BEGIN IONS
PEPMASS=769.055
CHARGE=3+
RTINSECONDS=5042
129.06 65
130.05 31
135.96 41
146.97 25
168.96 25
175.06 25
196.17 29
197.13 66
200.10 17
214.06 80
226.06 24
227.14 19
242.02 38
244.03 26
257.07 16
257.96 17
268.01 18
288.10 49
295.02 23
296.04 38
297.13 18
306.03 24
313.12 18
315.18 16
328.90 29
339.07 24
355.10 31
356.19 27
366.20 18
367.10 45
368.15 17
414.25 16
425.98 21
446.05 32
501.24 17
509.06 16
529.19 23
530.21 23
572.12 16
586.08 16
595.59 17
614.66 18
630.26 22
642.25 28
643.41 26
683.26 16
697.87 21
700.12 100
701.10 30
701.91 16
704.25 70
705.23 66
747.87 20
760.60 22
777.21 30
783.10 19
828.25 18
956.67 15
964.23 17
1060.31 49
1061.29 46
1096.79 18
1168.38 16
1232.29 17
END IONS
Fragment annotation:
- y1-H2O, 129.06
- imm Y, 135.96
- y1, 146.97
- a2, 214.06
- b2, 242.02
- y2-H2O, 257.07
- y2-NH3, 257.96
- b3-H2O, 295.02
- b3-NH3, 296.04
- b3, 313.12
- b4-H2O or b7^2, 366.20
- b4-NH3, 367.10
- b5-H2O, 529.19
- b12^2, 630.26
- b6-H2O, 642.25
- y6, 700.12
- y6 isotope, 701.10
- b8-H2O, 828.25
- y11, 1232.29
Best match: QLAAYIADKVDAAQM[+15.9949]PQEAQK
Certainty: 90%
Chemical formula: C99H161N27O34S
Calculated mass: 2304.1420 Da
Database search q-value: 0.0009
Protein: Dystrophin (DMD, P11532)
Residues: 1392-1412
Precursor neutral mass: 2304.143 Da
Order taken from the database: Q1-L2, A4-V10, D11-A12, A13-M15, P16-Q20

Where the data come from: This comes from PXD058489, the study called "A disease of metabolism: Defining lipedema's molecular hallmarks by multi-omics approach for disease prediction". The sample was prepared from Homo sapiens. Recorded for this sample: run type: fraction series; material: subcutaneous adipose tissue; fraction: gel slice 1. The digest was prepared with trypsin. What were the spectra measured on? Orbitrap Fusion Lumos. The fragment scans are low resolution (about ±0.5 m/z).